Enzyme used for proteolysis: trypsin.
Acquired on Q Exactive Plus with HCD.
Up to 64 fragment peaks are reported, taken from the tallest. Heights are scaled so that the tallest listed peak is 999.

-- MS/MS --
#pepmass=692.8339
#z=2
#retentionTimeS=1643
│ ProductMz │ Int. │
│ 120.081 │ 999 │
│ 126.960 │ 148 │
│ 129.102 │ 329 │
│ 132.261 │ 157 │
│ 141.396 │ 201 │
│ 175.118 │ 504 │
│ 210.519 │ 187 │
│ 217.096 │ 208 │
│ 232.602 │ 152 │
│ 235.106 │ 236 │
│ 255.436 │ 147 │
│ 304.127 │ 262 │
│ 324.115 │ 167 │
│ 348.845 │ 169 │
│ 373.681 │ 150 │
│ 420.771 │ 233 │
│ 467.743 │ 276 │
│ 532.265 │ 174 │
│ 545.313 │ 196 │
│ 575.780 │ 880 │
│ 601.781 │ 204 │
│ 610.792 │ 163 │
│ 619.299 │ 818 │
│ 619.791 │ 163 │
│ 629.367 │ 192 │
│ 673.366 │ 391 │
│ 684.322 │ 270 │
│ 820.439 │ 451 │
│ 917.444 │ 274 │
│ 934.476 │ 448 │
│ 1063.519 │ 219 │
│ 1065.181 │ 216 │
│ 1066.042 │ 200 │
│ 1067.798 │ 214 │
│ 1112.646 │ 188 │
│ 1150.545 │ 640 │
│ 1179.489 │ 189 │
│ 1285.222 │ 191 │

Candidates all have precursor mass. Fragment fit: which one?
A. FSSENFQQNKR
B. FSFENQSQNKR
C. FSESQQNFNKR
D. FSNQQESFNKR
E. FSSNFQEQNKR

A fits best.

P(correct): 99%
Assignments: 120.08 [imm. F] | 175.12 [y1] | 217.10 [b2-H2O] | 235.11 [b2] | 304.13 [b3-H2O] | 467.74 [y7^2] | 532.27 [y8^2] | 545.31 [y4] | 575.78 [y9^2] | 619.30 [y10^2] | 673.37 [y5] | 684.32 [parent-NH3^2] | 820.44 [y6] | 917.44 [y7-NH3] | 934.48 [y7] | 1063.52 [y8] | 1150.55 [y9]